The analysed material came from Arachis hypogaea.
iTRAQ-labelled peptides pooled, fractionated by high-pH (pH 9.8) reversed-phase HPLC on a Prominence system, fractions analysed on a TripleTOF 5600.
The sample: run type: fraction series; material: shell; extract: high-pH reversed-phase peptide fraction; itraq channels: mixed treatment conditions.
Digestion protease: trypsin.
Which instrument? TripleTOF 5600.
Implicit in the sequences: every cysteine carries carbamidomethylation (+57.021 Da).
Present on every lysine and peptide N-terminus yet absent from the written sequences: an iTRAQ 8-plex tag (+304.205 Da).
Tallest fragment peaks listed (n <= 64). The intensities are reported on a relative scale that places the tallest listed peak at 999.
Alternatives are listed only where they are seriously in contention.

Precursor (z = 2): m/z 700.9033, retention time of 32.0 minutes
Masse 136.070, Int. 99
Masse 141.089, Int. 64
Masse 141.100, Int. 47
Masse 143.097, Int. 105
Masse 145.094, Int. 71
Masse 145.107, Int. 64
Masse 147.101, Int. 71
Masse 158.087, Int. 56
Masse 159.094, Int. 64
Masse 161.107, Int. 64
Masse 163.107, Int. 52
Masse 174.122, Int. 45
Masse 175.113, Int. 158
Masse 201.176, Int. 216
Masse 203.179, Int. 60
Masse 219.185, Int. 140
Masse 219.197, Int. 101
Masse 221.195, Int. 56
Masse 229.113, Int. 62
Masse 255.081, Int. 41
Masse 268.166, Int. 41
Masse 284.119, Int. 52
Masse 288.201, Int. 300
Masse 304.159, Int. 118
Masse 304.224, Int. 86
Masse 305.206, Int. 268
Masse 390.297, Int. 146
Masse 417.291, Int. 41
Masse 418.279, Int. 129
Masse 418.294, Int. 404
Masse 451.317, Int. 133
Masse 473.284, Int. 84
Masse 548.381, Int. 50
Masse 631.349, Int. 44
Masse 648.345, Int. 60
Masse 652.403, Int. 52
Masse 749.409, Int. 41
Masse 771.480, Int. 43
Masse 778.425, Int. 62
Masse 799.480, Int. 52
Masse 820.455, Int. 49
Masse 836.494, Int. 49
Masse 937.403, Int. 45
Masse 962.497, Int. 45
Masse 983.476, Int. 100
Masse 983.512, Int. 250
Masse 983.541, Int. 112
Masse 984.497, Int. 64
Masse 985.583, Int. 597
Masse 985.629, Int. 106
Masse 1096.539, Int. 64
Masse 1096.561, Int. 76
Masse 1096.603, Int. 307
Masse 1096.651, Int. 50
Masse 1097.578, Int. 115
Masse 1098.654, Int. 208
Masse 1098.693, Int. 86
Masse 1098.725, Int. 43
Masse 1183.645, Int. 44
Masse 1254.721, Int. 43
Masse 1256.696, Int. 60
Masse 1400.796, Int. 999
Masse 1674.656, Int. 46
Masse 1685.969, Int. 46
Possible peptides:
1. IYAFEVAAGR: 90%
Mods: only the fixed ones; Molecular formula: C58[13C]7H101N16[15N]O17; Calculated mass: 1399.7767 Da; Cleavages seen: 5 of 9; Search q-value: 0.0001; From protein: AP-4 complex subunit epsilon (Ahy_Scaffold1g107287, A0A444WV44); Precursor neutral mass: 1399.792 Da; Order not shown by the fragments: V6-R10
What each peak is: 1400.796 (precursor), 418.294 (b1), 983.512 (y9), 390.297 (a1), 473.284 (y5), 652.403 (b3), 799.480 (b4), 820.455 (y8), 771.480 (a4), 749.409 (y7)